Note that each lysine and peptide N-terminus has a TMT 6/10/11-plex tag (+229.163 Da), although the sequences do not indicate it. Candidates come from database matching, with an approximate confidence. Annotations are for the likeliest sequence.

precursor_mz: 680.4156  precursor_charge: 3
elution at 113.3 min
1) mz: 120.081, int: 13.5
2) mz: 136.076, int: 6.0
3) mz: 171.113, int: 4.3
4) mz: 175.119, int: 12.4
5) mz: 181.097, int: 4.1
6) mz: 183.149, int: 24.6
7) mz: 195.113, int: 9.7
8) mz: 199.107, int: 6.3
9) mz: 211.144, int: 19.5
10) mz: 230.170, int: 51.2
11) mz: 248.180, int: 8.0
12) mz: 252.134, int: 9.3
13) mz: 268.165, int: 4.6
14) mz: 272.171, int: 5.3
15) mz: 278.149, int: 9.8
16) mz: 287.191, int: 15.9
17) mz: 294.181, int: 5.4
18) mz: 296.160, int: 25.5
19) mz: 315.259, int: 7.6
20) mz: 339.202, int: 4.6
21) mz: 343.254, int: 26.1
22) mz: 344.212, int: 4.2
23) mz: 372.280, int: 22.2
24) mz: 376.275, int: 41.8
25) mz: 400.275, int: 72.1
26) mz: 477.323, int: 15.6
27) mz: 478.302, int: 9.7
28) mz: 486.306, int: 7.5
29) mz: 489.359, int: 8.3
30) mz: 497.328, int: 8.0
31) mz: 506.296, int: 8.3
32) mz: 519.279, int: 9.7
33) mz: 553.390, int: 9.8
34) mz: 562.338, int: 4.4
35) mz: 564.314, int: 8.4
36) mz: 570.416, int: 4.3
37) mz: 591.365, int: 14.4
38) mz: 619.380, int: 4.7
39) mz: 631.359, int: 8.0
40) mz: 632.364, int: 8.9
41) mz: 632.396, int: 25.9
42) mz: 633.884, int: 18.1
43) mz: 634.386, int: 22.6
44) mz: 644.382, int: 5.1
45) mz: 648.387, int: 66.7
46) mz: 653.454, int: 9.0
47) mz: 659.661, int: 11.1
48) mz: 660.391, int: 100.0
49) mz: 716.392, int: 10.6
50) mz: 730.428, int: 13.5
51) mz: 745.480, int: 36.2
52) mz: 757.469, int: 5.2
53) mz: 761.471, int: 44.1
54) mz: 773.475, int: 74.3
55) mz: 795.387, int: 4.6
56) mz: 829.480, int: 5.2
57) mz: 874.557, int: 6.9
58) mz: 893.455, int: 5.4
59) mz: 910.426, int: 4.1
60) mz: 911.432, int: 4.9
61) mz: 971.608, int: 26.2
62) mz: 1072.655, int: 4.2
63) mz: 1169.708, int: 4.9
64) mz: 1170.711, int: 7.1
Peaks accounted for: {"y1 +K": 376.275, "y2 +T": 477.323, "y3 +N": 591.365, "y4 +G": 648.387, "y5 +I": 761.471, "y6 +I": 874.557, "y7 +P": 971.608, "y7++": 486.306, "y8 +T": 1072.655, "y9 +P": 1169.708, "y10++ +P": 633.884, "b1 +G": 287.191, "b2 +I": 400.275, "b3 +P": 497.328, "b4 +Y": 660.391, "b5 +I": 773.475, "y4-NH3": 631.359, "a2": 372.280, "a4": 632.396, "a5": 745.480, "int IG": 171.113, "int PT-H2O": 181.097, "int IP-CO": 183.149, "int PP": 195.113, "int PT": 199.107, "int IP": 211.144, "int PPT-H2O": 278.149, "int PPT": 296.160, "int PPTPI": 506.296, "int PPTPII": 619.380, "imm Y": 136.076, "whole tag": 230.170, "y10++ M+1": 634.386, "y9 M+1": 1170.711}
Match: GIPYIPPTPIIGNTK (very strong)
Modified residues: only the fixed ones; Elemental formula: C91[13C]8H161N19[15N]2O24; Calculated monoisotopic mass: 2038.2232 Da; Mass error: +0.8 ppm; Bonds covered: 14 of 14; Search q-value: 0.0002; Source protein: Cytochrome P450 6g1 (Cyp6g1, Q9V674); Taxon: Drosophila melanogaster; Order taken from the database: none

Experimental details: The biological source of the sample is Drosophila melanogaster. Sample conditions: run type: fraction series; strain: w1118; material: thorax (skeletal muscle), male; mixed conditions: age 1 week and 8 weeks; fraction: 12. Digested with trypsin. Fragment spectra were generated by HCD and measured on Orbitrap Fusion.